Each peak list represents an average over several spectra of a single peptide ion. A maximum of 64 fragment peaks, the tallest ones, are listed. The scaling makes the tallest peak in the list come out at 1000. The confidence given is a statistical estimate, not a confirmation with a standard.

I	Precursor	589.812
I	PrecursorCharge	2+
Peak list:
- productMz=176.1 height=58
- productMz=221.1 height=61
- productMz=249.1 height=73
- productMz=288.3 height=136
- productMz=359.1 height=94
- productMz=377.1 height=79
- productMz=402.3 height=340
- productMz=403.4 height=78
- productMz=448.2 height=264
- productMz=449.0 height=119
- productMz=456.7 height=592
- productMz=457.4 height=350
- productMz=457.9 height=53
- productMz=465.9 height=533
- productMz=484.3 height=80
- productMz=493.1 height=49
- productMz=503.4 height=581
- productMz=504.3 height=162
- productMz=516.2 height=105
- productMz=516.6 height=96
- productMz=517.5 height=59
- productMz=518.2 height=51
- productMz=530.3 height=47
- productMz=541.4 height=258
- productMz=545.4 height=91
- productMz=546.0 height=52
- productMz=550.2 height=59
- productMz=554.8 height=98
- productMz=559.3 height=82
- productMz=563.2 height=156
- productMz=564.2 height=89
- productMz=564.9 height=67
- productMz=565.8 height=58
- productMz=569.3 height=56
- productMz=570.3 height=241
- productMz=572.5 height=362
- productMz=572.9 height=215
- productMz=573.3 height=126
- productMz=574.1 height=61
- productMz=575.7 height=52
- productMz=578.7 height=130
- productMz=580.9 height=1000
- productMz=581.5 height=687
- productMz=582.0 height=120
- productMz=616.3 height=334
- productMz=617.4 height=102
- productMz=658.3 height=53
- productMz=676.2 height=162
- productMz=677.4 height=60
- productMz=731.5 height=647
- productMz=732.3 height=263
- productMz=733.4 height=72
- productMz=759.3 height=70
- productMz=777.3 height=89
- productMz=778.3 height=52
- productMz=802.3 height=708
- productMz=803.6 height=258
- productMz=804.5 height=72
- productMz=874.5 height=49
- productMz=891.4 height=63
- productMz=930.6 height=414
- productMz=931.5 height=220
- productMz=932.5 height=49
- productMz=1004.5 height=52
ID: FTQADLTNLR
Probability: 99%
Calculated mass: 1177.6091 Da; Share of listed intensity explained: 57%; Bond coverage: 9 of 9; Source protein: ADP-L-glycero-D-manno-heptose-6-epimerase (hldD, P67910); Position in protein: 275-284; Species: Escherichia coli; Order not fixed by the main ion series: none
Ion assignments:
ion	m/z
y(2)	288.3
y(3)	402.3
y(4)	503.4
y(5)	616.3
y(6)	731.5
y(7)	802.3
y(8)	930.6
y(8)++	465.9
y(9)++	516.2
b(2)	249.1
b(3)	377.1
b(4)	448.2
b(5)	563.2
b(6)	676.2
b(7)	777.3
b(8)	891.4
b(9)	1004.5
b(3)-H2O	359.1
b(5)-H2O	545.4
b(6)-H2O	658.3
b(7)-H2O	759.3
b(8)-NH3	874.5
a(2)	221.1
prec-H2O++	580.9
y(3) isotope	403.4
y(4) isotope	504.3
y(5) isotope	617.4
b(7) isotope	778.3
y(8) isotope	931.5

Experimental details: The sample was prepared from Escherichia coli. The spectra were recorded with CID fragmentation. Fragments were measured at unit resolution, so match them within 0.5 m/z.